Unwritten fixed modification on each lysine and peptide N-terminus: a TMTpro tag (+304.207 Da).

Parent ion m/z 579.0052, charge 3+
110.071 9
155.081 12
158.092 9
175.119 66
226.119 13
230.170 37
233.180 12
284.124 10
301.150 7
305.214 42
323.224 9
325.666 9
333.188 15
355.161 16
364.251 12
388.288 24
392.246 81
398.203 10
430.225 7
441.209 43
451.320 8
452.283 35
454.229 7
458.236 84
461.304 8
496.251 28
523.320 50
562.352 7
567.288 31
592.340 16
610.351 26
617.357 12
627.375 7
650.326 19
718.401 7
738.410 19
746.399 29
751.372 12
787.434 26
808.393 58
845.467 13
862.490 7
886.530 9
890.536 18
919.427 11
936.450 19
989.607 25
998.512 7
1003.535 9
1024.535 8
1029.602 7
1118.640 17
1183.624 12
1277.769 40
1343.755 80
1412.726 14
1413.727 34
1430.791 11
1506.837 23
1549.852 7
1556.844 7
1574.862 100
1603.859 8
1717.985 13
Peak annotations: 175.119: y1+ | 458.236: y4+ | 890.536: y5+ | 989.607: y6+ | 1118.640: y7+ | 1343.755: y9+ | 392.246: b1+ | 617.357: b3+ | 746.399: b4+ | 845.467: b5+ | 1277.769: b6+ | 158.092: y1-NH3+ | 441.209: y4-NH3+ | 364.251: a1+ | 461.304: a2+ | 718.401: a4+ | 284.124: int PGE | 355.161: int PQE | 454.229: int PQEV | 886.530: int PQEVK | 305.214: tag ion
Top candidate: SPQEVKPGER (prob. 99%)
Modified residues: only the fixed ones; Chemical formula: C63[13C]14H129N17[15N]4O23; Theoretical neutral mass: 1733.9921 Da; Precursor error: +0.9 ppm; Intensity explained: 44%; Protein: Disintegrin and metalloproteinase domain-containing protein 17 (Adam17, Q9Z0F8); Order not shown by the fragments: P2-Q3, P7-E9

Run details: The sample was taken from Mus musculus. Sample details: strain: C57BL/6J; genotype: wild type; mixed in run: ages 6, 15, 24 and 30 months. Peptides were produced with trypsin as the protease. The instrument was Orbitrap Fusion Lumos.